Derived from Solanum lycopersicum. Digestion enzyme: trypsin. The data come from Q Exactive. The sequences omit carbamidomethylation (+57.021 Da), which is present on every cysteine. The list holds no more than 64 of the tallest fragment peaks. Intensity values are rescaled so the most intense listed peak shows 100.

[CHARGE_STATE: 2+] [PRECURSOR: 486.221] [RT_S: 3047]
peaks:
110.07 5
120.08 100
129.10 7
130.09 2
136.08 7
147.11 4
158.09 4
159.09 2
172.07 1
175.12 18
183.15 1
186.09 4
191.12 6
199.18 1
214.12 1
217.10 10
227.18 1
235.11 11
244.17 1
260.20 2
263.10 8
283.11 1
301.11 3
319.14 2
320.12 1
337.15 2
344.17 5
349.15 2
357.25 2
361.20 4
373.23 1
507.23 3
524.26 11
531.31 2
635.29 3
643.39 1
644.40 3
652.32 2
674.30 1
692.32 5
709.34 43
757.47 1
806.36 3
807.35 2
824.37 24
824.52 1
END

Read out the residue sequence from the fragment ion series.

Taking the precursor at m/z 486.221 with its charge of 2+, we get a neutral mass of 970.427 Da.

y series, read from the C-terminus, starting from water plus a proton (19.018):
y1 175.12: +156.10 = R
y2 361.20: +186.08 = W
y3 524.26: +163.06 = Y
y4 652.32: +128.06 = Q
y5 709.34: +57.02 = G
y6 824.37: +115.03 = D
Delta (MH+ - last y): 147.06 = F

b ions: N-terminus first, starting mass one proton (1.007):
b2 263.10: +262.09 = a mass that would fit D + F, or M + M
b3 320.12: +57.02 = G

The matching sequence is FDGQYWR, which has a calculated mass of 970.430 Da.

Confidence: 0.99
Fragment ions:
m/z 120.08: imm. F
m/z 136.08: imm. Y
m/z 158.09: y1-NH3
m/z 159.09: imm. W
m/z 175.12: y1
m/z 186.09: int. GQ
m/z 235.11: a2
m/z 263.10: b2
m/z 301.11: int. DGQ
m/z 320.12: b3
m/z 344.17: y2-NH3
m/z 349.15: int. GQY
m/z 361.20: y2
m/z 507.23: y3-NH3
m/z 524.26: y3
m/z 635.29: y4-NH3
m/z 652.32: y4
m/z 692.32: y5-NH3
m/z 709.34: y5
m/z 806.36: y6-H2O
m/z 807.35: y6-NH3
m/z 824.37: y6